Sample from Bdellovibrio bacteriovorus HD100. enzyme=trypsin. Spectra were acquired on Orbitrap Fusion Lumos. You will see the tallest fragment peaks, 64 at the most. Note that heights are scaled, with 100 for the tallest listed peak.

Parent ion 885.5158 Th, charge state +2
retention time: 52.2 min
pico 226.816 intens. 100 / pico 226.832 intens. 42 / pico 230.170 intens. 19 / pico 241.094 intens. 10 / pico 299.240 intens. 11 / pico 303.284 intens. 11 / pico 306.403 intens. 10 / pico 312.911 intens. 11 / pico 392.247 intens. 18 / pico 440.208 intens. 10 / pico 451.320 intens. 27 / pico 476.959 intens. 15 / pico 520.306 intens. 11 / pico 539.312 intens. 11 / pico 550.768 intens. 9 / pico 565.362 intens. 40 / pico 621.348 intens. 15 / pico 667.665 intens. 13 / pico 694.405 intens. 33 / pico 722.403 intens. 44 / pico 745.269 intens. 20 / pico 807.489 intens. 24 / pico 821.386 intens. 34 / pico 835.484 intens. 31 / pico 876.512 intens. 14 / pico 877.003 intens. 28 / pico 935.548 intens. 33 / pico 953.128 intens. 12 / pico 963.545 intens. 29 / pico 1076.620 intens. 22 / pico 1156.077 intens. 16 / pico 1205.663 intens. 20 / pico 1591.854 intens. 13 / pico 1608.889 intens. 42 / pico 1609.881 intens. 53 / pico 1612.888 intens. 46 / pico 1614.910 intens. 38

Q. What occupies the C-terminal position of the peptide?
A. Lysine (K)

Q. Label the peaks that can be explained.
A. 451.32: y1 +K(+304.21), 565.36: y2 +N, 694.41: y3 +E, 807.49: y4 +I, 935.55: y5 +Q, 392.25: b1 +(+304.21)-S, 520.31: b2 +Q, 621.35: b3 +T, 722.40: b4 +T, 835.48: b5 +I, 963.55: b6 +Q, 1076.62: b7 +I, 1205.66: b8 +E, 876.51: p-H2O++, 877.00: p-NH3++

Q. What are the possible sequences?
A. (+304.21)-SQTTIQIENK(+304.21)
Chance of being right: 99%
Alternatives: none found

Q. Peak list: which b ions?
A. b1, b2, b3, b4, b5, b6, b7 and b8.

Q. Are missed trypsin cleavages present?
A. Zero.